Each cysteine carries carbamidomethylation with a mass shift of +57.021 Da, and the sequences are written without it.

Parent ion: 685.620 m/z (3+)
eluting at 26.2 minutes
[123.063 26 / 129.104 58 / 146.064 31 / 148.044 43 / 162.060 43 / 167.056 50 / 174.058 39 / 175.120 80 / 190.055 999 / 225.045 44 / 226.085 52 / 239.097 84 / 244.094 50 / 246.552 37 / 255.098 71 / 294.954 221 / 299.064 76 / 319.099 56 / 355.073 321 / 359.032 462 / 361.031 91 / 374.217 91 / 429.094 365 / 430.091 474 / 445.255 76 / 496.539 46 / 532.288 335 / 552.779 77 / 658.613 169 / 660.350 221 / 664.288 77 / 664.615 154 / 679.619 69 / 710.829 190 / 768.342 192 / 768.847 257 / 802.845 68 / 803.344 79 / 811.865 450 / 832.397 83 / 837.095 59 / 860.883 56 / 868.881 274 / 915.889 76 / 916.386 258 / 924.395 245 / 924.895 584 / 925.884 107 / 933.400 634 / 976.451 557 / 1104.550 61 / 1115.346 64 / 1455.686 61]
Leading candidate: [+42.0106]-M[+15.9949]ENSDSNDKGSGDQSAAQR
Assignment confidence: near certain
Bond coverage: 13 of 18
From protein: E3 ubiquitin-protein ligase RLIM (RLIM, Q9NVW2)
Observed mass: 2053.838 Da
Assigned peaks: 190.055: b1; 933.400: y18++; 924.895: y18-NH3++; 976.451: y10; 811.865: y16++; 532.288: y5; 868.881: y17++; 768.847: y15++ 13C; 924.395: y18-H2O++; 660.350: y6; 768.342: y15++; 710.829: y14++; 374.217: y3; 832.397: y8; 175.120: y1; 803.344: y16-NH3++; 552.779: y11++; 664.288: precursor-CH4SO+++; 445.255: y4; 255.098: b2-CH4SO; 679.619: precursor-H2O+++; 1104.550: y11; 319.099: b2; 226.085: int(EN-H2O); 244.094: int(EN); 162.060: a1

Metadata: The analysed material came from Homo sapiens. Digestion: trypsin. Tandem mass spectra were obtained by HCD.